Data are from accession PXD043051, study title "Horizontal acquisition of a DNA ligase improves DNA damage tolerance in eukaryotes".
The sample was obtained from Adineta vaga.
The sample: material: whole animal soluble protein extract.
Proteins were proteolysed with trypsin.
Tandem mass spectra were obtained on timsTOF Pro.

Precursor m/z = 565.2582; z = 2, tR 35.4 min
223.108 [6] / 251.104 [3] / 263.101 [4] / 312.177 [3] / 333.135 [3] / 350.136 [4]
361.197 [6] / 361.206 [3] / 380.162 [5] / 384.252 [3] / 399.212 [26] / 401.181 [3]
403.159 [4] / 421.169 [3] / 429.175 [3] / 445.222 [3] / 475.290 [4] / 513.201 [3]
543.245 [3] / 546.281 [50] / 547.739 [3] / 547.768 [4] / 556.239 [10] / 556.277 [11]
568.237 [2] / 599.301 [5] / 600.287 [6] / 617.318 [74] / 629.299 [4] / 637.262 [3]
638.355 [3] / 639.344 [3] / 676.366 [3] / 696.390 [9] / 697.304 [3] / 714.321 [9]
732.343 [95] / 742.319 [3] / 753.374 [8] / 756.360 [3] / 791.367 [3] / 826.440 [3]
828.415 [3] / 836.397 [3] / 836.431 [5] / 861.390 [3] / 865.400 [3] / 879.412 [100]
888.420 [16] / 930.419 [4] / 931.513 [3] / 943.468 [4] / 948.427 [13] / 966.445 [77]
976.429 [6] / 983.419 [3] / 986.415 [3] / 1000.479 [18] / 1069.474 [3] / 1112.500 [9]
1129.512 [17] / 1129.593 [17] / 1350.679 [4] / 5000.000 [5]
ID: YSFDAFSHR - 99%
Modifications: none
Precursor mass error: +2.6 ppm
Matched intensity: 67%
Backbone bonds with an ion: 7 of 8
Neutral mass: 1128.502 Da
Stretches of unproven order: H8-R9
Peak identities:
312.177,y2
399.212,y3
546.281,y4
617.318,y5
732.343,y6
879.412,y7
966.445,y8
251.104,b2
513.201,b4
599.301,y5-H2O
600.287,y5-NH3
948.427,y8-H2O
380.162,b3-H2O
223.108,a2
1129.512,p
350.136,internal-SFD